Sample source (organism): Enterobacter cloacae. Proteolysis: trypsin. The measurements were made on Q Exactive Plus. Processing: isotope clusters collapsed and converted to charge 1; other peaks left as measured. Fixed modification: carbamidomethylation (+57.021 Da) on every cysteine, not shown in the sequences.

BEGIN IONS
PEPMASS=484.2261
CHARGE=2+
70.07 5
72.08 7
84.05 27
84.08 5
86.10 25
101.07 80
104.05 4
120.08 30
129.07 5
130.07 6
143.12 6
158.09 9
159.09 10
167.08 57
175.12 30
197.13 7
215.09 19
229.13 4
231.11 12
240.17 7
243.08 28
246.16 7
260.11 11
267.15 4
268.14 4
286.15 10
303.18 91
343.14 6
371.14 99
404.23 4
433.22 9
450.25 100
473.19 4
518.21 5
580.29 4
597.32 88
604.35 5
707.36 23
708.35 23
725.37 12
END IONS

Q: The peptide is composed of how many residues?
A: 8 residues in total.

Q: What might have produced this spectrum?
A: [Gln->pyro-Glu]-QMQFFGAR
Confidence in the match: confident, 99%

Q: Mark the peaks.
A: a1 (84.05), imm. Q (101.07), imm. M (104.05), imm. F (120.08), internal-GA (129.07), y1-NH3 (158.09), y1 (175.12), a2 (215.09), y2-NH3 (229.13), b2 (243.08), y2 (246.16), internal-MQ (260.11), y3-NH3 (286.15), y3 (303.18), a3 (343.14), b3 (371.14), y4-NH3 (433.22), y4 (450.25), b4 (518.21), y5-NH3 (580.29), y5 (597.32), y6-NH3 (708.35), y6 (725.37)

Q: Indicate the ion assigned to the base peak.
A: The peak at m/z 450.25 comes from y4, that is, the last 4 residues (FGAR), charge 1+.